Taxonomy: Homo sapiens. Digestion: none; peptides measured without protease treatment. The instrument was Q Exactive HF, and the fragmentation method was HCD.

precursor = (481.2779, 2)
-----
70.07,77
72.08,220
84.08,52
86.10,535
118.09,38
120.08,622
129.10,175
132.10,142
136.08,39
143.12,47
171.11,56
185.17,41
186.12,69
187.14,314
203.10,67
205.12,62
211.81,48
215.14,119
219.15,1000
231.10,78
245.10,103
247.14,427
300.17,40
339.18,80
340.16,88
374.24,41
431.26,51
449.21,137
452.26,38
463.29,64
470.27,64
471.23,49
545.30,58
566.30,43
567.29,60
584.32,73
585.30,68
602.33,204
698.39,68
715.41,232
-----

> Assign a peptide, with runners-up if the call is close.
FVIGNGKNL
Estimated probability: 0.99
Not ruled out: none close

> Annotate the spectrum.
219.15 = a2, 120.08 = imm(F), 86.10 = imm(L/I), 247.14 = b2, 715.41 = y7, 72.08 = imm(V), 602.33 = y6, 132.10 = y1, 186.12 = internal GK, 585.30 = y6-17, 545.30 = y5, 171.11 = internal IG, 84.08 = imm(K-17), 431.26 = y4, 143.12 = internal IG-28, 374.24 = y3, 300.17 = internal NGK

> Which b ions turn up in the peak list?
b2.

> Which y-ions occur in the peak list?
y1, y3, y4, y5, y6 and y7.